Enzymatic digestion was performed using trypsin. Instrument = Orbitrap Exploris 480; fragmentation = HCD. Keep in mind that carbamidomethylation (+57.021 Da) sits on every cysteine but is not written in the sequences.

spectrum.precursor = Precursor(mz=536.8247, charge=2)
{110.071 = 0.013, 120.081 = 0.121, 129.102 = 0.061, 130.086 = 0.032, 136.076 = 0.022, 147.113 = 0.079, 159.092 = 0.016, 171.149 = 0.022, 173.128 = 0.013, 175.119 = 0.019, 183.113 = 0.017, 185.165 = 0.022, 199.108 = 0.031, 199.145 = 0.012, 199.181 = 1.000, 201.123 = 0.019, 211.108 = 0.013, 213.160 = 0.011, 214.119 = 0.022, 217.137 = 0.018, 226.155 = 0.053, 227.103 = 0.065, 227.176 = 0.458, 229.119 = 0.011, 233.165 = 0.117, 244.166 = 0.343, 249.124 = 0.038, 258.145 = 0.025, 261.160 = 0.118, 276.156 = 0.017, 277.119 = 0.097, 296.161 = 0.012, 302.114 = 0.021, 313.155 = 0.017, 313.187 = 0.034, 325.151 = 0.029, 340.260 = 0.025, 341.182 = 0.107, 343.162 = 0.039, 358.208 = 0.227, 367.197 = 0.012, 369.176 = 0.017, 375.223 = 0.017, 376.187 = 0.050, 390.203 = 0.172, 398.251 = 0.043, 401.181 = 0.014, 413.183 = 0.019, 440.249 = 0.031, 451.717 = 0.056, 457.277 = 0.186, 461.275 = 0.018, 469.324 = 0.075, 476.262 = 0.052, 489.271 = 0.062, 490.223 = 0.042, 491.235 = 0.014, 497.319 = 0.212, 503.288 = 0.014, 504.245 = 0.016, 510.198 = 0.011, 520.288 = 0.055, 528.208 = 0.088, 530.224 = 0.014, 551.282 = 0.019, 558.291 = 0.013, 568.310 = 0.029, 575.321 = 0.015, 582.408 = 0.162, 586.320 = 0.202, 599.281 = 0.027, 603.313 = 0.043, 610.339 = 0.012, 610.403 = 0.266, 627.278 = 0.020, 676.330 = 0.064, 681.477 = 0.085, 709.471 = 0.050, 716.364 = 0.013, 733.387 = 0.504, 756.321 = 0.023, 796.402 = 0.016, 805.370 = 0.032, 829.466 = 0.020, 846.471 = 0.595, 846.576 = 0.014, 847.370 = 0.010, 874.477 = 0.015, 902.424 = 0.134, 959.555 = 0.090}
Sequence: IIIFEVNPK
Posterior probability: 0.99
Other possibilities: -
Modifications: none | Molecular formula: C52H85N11O13 | Share of listed intensity explained: 69% | Bond coverage: 8 of 8 | Neutral mass: 1071.635 Da
Assignments:
ion	m/z
Imm-F	120.081
y(1)-H2O	129.102
y(1)-NH3	130.086
y(1)	147.113
a(2)	199.181
int. EV-CO	201.123
int. EV-H2O	211.108
int. VN	214.119
y(2)-H2O	226.155
b(2)	227.176
int. EV	229.119
int. IF-CO	233.165
y(2)	244.166
int. FE-CO	249.124
int. IF	261.160
int. FE	277.119
int. EVN-H2O	325.151
b(3)	340.260
y(3)-NH3	341.182
int. EVN	343.162
y(3)	358.208
y(6) 2+	367.197
int. FEV	376.187
int. IFE	390.203
y(4)-NH3	440.249
y(4)	457.277
int. IFEV	489.271
int. IIFE	503.288
y(5)-H2O	568.310
y(5)	586.320
y(6)-NH3	716.364
y(6)	733.387
y(7)	846.471
y(8)	959.555
Probably co-isolated: RGIAVIVPEWDVEK (3+), giving y(2) 276.156, y(3) 375.223, b(4) 398.251, b(5) 497.319, b(6) 610.403, y(5) 676.330, b(7) 709.471, y(6) 805.370, y(7) 902.424